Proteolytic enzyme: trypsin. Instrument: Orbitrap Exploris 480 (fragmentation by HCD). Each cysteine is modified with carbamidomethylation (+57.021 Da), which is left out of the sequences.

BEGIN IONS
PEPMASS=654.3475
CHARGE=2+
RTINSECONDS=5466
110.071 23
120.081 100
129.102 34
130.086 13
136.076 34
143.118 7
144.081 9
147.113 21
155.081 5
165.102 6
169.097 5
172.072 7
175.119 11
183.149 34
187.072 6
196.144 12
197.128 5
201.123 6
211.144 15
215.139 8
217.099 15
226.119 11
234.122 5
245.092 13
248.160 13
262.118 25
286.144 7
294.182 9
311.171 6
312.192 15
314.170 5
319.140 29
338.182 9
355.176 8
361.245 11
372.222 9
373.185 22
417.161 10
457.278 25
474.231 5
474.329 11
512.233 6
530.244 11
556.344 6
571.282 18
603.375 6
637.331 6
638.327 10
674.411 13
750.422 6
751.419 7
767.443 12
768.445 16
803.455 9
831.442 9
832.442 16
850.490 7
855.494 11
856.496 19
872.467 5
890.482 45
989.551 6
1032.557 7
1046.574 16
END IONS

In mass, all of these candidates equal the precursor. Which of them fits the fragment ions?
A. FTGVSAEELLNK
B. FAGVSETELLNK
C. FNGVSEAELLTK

Selected: C, FNGVSEAELLTK. Counting the matched b and y ions gives 1 for A, 2 for B and 12 for C.

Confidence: 99%
Fragment annotation: 147.113 y1, 248.160 y2, 361.245 y3, 474.329 y4, 603.375 y5, 674.411 y6, 803.455 y7, 890.482 y8, 989.551 y9, 1046.574 y10, 262.118 b2, 319.140 b3, 129.102 y1-H2O, 130.086 y1-NH3, 872.467 y8-H2O, 245.092 b2-NH3, 234.122 a2, 314.170 int. AEL, 417.161 int. SEAE, 120.081 imm(F)